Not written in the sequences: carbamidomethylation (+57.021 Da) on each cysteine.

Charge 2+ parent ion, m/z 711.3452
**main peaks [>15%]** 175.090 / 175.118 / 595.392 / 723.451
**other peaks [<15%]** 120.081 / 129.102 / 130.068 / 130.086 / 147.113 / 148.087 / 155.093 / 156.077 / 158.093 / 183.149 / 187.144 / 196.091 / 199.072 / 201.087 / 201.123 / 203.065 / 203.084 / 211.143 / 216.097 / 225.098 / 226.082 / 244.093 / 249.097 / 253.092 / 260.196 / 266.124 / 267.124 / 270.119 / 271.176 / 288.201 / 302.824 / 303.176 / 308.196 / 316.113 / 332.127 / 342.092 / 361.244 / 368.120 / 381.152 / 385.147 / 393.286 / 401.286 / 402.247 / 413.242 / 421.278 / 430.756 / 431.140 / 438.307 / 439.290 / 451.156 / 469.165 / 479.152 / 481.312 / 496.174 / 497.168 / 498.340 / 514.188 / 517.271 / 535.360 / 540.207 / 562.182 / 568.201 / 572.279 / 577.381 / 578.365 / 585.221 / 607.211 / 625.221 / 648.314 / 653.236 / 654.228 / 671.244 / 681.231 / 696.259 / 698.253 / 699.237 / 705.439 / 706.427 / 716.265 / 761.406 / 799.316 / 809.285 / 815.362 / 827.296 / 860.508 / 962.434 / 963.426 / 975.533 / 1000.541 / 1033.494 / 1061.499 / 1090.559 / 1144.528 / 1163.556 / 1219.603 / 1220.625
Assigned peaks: 175.118 (y1 +R); 288.201 (y2 +I); 401.286 (y3 +L); 498.340 (y4 +P); 595.392 (y5 +P); 723.451 (y6 +Q); 860.508 (y7 +H); 430.756 (y7 2+); 975.533 (y8 +D); 1090.559 (y9 +D); 1219.603 (y10 +E); 203.084 (b2 +MA); 332.127 (b3 +E); 562.182 (b5 +DD); 699.237 (b6 +H); 827.296 (b7 +Q); 158.093 (y1-NH3); 271.176 (y2-NH3); 481.312 (y4-NH3); 578.365 (y5-NH3); 706.427 (y6-NH3); 681.231 (b6-H2O); 809.285 (b7-H2O); 175.090 (a2); 671.244 (a6); 183.149 (PL-CO internal); 201.087 (AE internal); 211.143 (PL internal); 225.098 (DH-CO internal); 253.092 (DH internal); 266.124 (HQ internal); 308.196 (PPL internal); 316.113 (AED internal); 368.120 (DDH internal); 381.152 (DHQ internal); 421.278 (PPLI internal); 431.140 (AEDD internal); 496.174 (DDHQ internal)
Top hit: MAEDDHQPPLIR - 99%
PTMs: none; Calculated monoisotopic mass: 1420.6769 Da; Error: -0.7 ppm; Intensity explained: 64%; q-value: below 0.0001; Taxon: Proteus mirabilis; Observed mass: 1420.676 Da
Another precursor seems to contribute: RTNAENEFVTIK [z=2] - 147.113 (y1); 260.196 (y2); 361.244 (y3); 572.279 (b5); 815.362 (b7); 962.434 (b8); 1061.499 (b9)

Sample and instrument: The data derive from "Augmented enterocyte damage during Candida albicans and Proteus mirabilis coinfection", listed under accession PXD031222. The study's record names Candida albicans and Proteus mirabilis HI4320. Sample details: strain: HI4320; medium: KBM cell culture medium; treatment: none (unconditioned medium); time: 5 h. The digestion used trypsin. Instrument of acquisition: Q Exactive HF.